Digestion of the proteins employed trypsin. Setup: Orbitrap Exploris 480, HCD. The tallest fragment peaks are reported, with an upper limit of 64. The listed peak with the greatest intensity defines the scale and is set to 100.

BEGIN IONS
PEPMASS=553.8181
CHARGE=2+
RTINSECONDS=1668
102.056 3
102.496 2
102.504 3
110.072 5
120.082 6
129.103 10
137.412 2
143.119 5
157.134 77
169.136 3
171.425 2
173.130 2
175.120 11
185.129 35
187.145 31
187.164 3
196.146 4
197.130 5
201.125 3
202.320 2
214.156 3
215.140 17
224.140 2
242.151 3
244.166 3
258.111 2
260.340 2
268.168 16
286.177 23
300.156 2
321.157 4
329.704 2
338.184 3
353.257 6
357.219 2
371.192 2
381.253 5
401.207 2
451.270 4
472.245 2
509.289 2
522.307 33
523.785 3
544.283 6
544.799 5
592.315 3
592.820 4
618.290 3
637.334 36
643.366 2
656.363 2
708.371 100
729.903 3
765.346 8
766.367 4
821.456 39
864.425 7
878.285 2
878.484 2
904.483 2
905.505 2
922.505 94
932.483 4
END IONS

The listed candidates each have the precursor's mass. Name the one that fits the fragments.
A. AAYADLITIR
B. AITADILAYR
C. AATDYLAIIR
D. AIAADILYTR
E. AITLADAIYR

AITLADAIYR, labeled E.

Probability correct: 99%
Fragment assignments:
- y1, 175.120
- y2, 338.184
- y3, 451.270
- y4, 522.307
- y5, 637.334
- y6, 708.371
- y7, 821.456
- y8, 922.505
- b2, 185.129
- b3, 286.177
- b7, 656.363
- y2-NH3, 321.157
- y9-H2O^2, 509.289
- b3-H2O, 268.168
- b4-H2O, 381.253
- a2, 157.134
- internal-IT-CO, 187.145
- internal-IT-H2O, 197.130
- internal-IT, 215.140
- internal-ADA, 258.111
- internal-LAD, 300.156
- internal-LADA, 371.192
- internal-TLAD, 401.207